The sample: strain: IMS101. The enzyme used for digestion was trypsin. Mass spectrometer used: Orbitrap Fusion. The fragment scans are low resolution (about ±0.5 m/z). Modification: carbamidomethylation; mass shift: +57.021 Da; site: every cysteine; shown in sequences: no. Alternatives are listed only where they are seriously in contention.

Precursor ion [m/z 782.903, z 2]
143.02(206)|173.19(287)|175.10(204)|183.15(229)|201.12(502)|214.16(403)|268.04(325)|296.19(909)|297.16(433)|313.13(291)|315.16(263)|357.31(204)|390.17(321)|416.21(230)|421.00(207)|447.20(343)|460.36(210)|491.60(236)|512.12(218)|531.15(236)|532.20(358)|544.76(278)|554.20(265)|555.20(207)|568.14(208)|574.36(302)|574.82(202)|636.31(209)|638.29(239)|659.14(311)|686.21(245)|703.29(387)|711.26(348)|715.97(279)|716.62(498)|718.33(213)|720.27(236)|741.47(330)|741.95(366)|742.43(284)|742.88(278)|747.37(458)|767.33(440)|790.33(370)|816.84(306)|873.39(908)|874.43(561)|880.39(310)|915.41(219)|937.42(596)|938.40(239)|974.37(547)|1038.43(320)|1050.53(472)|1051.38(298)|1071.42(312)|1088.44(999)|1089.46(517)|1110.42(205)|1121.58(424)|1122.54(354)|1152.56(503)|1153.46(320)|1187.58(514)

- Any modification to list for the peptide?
  Yes, it bears oxidation on M11.

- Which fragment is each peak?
  175.10 = y1 +R, 390.17 = y4 +TGG, 638.29 = y6 +TM[Oxidation], 767.33 = y7 +E, 880.39 = y8 +L, 937.42 = y9 +G, 1038.43 = y10 +T, 1152.56 = y11 +N, 201.12 = b2 +VT, 214.16 = y2-H2O, 460.36 = y9-H2O^2+, 183.15 = b2-H2O, 296.19 = b3-H2O, 173.19 = a2, 938.40 = y9 isotope, 1153.46 = y11 isotope

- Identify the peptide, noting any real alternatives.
    VTLVNTGLETM[Oxidation]TGGR: very strong

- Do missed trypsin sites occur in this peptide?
  None were missed.

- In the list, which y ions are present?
  y1, y4, y6, y7, y8, y9, y10 and y11.

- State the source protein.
  Glucose-1-phosphate cytidylyltransferase (Tery_2260, Q112T6), residues 97 to 111.

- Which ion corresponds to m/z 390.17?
  That's y4 at m/z 390.17, in other words the last 4 residues (TGGR), charge 1+.